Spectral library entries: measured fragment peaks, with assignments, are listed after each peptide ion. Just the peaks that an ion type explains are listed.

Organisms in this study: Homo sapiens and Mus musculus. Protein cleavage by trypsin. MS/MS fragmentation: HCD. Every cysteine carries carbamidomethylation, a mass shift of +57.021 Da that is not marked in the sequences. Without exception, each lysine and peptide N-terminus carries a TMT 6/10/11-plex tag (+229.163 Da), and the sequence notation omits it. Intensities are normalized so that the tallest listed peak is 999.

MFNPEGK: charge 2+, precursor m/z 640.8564
120.0805/18 "immonium F"
230.1697/999 "cleaved tag"
262.1189/23 "FN internal"
330.2002/26 "y4^2+"
333.2157/251 "a1"
361.2105/442 "b1"
376.2756/157 "y1"
433.2970/330 "y2"
480.2845/99 "a2"
508.2790/258 "b2"
544.3298/21 "y3-H2O"
562.3406/65 "y3"
594.3271/125 "a3"
622.3221/386 "b3"
631.8495/22 "precursor-H2O^2+"
632.3443/121 "precursor-NH3^2+"
659.3923/664 "y4"
719.3785/26 "b4"
756.4083/55 "y5-NH3"
773.4349/153 "y5"
820.4216/38 "a5"
848.4181/84 "b5"
905.4406/42 "b6"
920.5037/160 "y6"
Posterior probability: 0.99

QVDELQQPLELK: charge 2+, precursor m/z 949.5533
230.1694/999 "cleaved tag"
330.2336/217 "a1"
340.1868/113 "PLE internal"
358.2282/633 "b1"
376.2748/641 "y1"
429.3053/80 "a2"
457.2969/188 "b2"
489.3589/392 "y2"
572.3231/642 "b3"
618.4009/236 "y3"
673.3719/110 "a4"
701.3661/496 "b4"
786.4544/68 "a5"
814.4513/269 "b5"
828.5386/606 "y5"
942.5089/328 "b6"
943.5107/329 "b6 isotope"
956.5951/71 "y6"
957.5972/80 "y6 isotope"
1042.5664/67 "a7"
1070.5677/277 "b7"
1071.5658/278 "b7 isotope"
1523.8375/52 "y11-NH3"
Posterior probability: 0.99

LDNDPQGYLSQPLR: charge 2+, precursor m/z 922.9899
136.0756/98 "immonium Y"
175.1190/261 "y1"
230.1703/999 "cleaved tag"
283.1399/58 "PQG internal"
315.2600/199 "a1"
343.2548/186 "b1"
368.2300/199 "y3-NH3"
385.2563/144 "y3"
446.2033/59 "PQGY internal"
458.2821/443 "b2"
496.2926/51 "y4-NH3"
572.3262/122 "b3"
600.3475/58 "y5"
687.3521/998 "b4"
933.5148/56 "y8"
969.4801/105 "b7"
1132.5492/76 "b8"
1158.6266/778 "y10"
Posterior probability: 0.99

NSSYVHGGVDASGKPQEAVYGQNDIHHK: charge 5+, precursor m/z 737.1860
110.0710/812 "immonium H"
136.0754/165 "immonium Y"
195.0871/112 "HG internal"
226.1182/95 "PQ internal"
230.1699/546 "cleaved tag"
251.1499/72 "IH internal"
257.1708/274 "y2^2+"
275.1249/60 "HH internal"
325.7005/341 "y3^2+"
344.2138/74 "b1"
355.1607/88 "PQE internal"
376.2755/728 "y1"
382.2427/117 "y4^2+"
426.1981/97 "PQEA internal"
431.2460/62 "b2"
459.2372/236 "b6^2+"
487.7487/219 "b7^2+"
500.2673/87 "b3-H2O"
513.3343/999 "y2"
516.2595/225 "b8^2+"
518.2766/289 "b3"
551.7966/110 "y7-H2O^2+"
565.7931/79 "b9^2+"
573.3546/57 "ASGK internal"
589.3157/65 "y8^2+"
606.6568/91 "b14^3+"
623.3076/219 "b10^2+"
650.3934/321 "y3"
653.3448/188 "a4"
663.3289/68 "b4-H2O"
670.8474/93 "y9^2+"
681.3397/822 "b4"
724.7095/69 "b17^3+"
748.3846/117 "b18^3+"
748.7214/184 "b18^3+ isotope"
752.4139/178 "a5"
763.4775/76 "y4"
780.4080/933 "b5"
903.4795/59 "y21^3+"
909.4753/95 "b14^2+"
909.9805/139 "b14^2+ isotope"
917.4706/95 "b6"
922.4849/56 "y22^3+"
932.9808/74 "y14^2+"
1177.6243/73 "y8"
1317.6758/129 "y20-NH3^2+"
1340.6791/64 "y9"
1341.6877/84 "y9 isotope"
Posterior probability: 0.99

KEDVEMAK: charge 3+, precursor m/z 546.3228
230.1699/999 "cleaved tag"
345.1938/62 "y4-H2O^2+"
358.7386/65 "b2^2+"
376.2753/441 "y1"
416.2523/890 "b3^2+"
447.3123/209 "y2"
465.7865/72 "b4^2+"
530.3077/340 "b5^2+"
578.3518/154 "y3"
595.8287/116 "b6^2+"
631.3490/65 "b7^2+"
707.3892/139 "y4"
806.4618/197 "y5"
831.4923/72 "b3"
921.4807/59 "y6"
1059.6052/59 "b5"
Posterior probability: 0.99